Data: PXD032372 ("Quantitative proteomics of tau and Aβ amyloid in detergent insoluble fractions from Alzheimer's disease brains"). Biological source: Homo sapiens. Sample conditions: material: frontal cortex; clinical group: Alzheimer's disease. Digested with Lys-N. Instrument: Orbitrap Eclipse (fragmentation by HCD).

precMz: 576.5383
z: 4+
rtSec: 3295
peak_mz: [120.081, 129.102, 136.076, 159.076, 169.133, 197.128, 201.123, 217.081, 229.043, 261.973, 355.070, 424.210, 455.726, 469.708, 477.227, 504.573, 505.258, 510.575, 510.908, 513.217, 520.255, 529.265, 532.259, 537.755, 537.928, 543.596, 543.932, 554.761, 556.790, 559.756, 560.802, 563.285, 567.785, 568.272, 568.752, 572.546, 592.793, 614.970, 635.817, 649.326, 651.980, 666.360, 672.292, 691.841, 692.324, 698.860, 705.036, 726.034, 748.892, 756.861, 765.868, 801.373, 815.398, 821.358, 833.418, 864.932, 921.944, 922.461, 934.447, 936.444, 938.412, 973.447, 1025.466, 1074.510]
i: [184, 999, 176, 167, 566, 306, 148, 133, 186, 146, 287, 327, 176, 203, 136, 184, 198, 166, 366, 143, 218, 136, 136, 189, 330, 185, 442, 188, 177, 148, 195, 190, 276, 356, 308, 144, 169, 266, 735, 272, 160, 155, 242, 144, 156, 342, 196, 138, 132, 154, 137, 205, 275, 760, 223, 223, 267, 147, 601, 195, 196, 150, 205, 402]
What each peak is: 672.292 [y6]; 973.447 [y9 +TTV]; 1074.510 [y10 +T]; 537.755 [y10²⁺]; 635.817 [y12²⁺ +PV]; 424.210 [y12³⁺]; 692.324 [b6]; 821.358 [b7 +E]; 934.447 [b8 +I]; 159.076 [y2-H2O]; 833.418 [y16-NH3²⁺]; 556.790 [b10-H2O²⁺]; 120.081 [immonium F]
Peptide candidates:
#1 KGC(+57.02)FQAEIVPVTTTVHDDKGT [90%]
Modifications: carbamidomethylation on C3
Formula: C99H159N27O34S
Precursor error: -1.0 ppm
Bond coverage: 7 of 20
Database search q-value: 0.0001
From protein: 3-ketoacyl-CoA thiolase, peroxisomal (ACAA1, P09110)
Protein positions: 216-236
Protein's organism: Homo sapiens
Precursor neutral mass: 2302.124 Da